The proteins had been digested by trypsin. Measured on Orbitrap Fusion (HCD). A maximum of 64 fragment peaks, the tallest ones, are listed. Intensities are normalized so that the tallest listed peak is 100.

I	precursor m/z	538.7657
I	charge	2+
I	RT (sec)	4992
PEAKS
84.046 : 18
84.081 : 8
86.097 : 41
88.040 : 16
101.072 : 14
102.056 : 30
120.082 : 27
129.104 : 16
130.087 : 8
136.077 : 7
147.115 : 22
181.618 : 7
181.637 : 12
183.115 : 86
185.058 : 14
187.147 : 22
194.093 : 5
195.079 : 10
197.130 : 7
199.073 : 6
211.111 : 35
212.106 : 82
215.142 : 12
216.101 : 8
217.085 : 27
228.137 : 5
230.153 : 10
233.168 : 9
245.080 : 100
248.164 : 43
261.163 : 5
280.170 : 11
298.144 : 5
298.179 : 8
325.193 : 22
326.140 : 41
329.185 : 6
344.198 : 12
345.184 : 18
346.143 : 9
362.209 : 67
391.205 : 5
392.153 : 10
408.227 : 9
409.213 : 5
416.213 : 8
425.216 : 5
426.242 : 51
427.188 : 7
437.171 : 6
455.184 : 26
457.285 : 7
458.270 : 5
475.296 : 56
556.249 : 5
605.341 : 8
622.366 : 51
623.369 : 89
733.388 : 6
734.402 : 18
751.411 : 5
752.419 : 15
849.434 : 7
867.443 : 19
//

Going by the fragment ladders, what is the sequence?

For the precursor at m/z 538.7657 in charge state 2+, the neutral mass is 1075.517 Da.

y series (read from the C-terminus; start 19.018, water plus a proton):
y1 147.115: +128.097 = K
y2 248.164: +101.049 = T
y3 362.209: +114.045 = N
y4 475.296: +113.087 = L/I
y5 622.366: +147.070 = F
y6 751.411: +129.045 = E
What is left from the last y ion to MH+: 325.11 = a stretch of undetermined residues

From the N-terminus, the b series, with one proton (1.007) as its origin:
b(n) 211.111: +210.104 = a stretch of undetermined residues
b(n) 326.140: +115.029 = D
b(n) 455.184: +129.044 = E

The steps fix [210.104 Da]DEFLNTK, where a mass stands for residues that they leave open. Mass does not tell L from I, so L stands for either.

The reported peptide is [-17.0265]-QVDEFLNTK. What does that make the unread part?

[-17.0265]-QV weighs 210.100, for the gap of 210.104.
Total: 1075.519 Da calculated, 1075.517 Da from the precursor.

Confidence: near certain
Matched peaks: 84.046 = a1, 84.081 = imm(K-NH3), 86.097 = imm(L/I), 88.040 = imm(D), 101.072 = imm(Q), 102.056 = imm(E), 120.082 = imm(F), 129.104 = y1-H2O, 130.087 = y1-NH3, 147.115 = y1, 183.115 = a2, 211.111 = b2, 216.101 = NT internal, 217.085 = DE-CO internal, 228.137 = LN internal, 230.153 = y2-H2O, 233.168 = FL-CO internal, 245.080 = DE internal, 248.164 = y2, 261.163 = FL internal, 298.144 = a3, 326.140 = b3, 329.185 = LNT internal, 344.198 = y3-H2O, 345.184 = y3-NH3, 362.209 = y3, 392.153 = DEF internal, 427.188 = a4, 437.171 = b4-H2O, 455.184 = b4, 457.285 = y4-H2O, 458.270 = y4-NH3, 475.296 = y4, 605.341 = y5-NH3, 622.366 = y5, 751.411 = y6